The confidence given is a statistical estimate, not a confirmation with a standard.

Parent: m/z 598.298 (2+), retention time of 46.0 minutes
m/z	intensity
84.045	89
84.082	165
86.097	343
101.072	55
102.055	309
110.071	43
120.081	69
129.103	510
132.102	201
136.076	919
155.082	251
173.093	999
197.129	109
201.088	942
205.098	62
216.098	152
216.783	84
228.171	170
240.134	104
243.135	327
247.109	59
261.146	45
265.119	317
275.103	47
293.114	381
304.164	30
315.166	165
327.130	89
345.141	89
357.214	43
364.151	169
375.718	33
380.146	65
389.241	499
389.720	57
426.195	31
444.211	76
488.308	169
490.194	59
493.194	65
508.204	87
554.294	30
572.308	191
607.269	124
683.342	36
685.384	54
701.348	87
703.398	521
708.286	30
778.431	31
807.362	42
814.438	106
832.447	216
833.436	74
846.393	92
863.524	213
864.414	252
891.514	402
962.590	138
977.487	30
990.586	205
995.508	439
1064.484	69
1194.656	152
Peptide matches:
#1 AEYESQVKEI	0.99
Mods: none | Elemental formula: C52H82N12O20 | Bonds covered: 7 of 9 | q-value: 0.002 | Source protein: SLIT-ROBO Rho GTPase-activating protein 1 (SRGAP1, Q7Z6B7) | Position in protein: 15-24 | Measured neutral mass: 1194.581 Da
Fragment annotation: [(84.05, "immonium E-H2O"), (84.08, "immonium K-NH3"), (86.10, "immonium L/I"), (101.07, "immonium Q"), (102.06, "immonium E"), (132.10, "y1"), (136.08, "immonium Y"), (173.09, "a2"), (201.09, "b2"), (216.10, "int. SQ"), (228.17, "int. VK"), (243.14, "y2-H2O"), (261.15, "y2"), (265.12, "int. EY-CO"), (275.10, "int. EY-H2O"), (293.11, "int. EY"), (315.17, "int. SQV"), (327.13, "int. ESQ-H2O"), (345.14, "int. ESQ"), (357.21, "int. VKE"), (364.15, "b3"), (380.15, "int. YES"), (389.24, "y3"), (444.21, "int. ESQV"), (488.31, "y4"), (493.19, "b4"), (508.20, "int. YESQ"), (685.38, "y6-H2O"), (703.40, "y6"), (708.29, "b6"), (807.36, "b7"), (814.44, "y7-H2O"), (832.45, "y7"), (977.49, "y8-H2O"), (995.51, "y8"), (1064.48, "b9")]

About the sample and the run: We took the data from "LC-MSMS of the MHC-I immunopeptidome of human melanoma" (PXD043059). Sample species: Homo sapiens. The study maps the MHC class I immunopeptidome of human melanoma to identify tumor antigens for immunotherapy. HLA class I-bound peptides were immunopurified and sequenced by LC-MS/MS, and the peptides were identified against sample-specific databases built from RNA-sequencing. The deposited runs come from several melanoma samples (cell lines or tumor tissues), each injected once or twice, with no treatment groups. Sample conditions: extract: MHC class I immunoprecipitated peptides. Undigested sample; no protease applied. Acquisition instrument: orbitrap.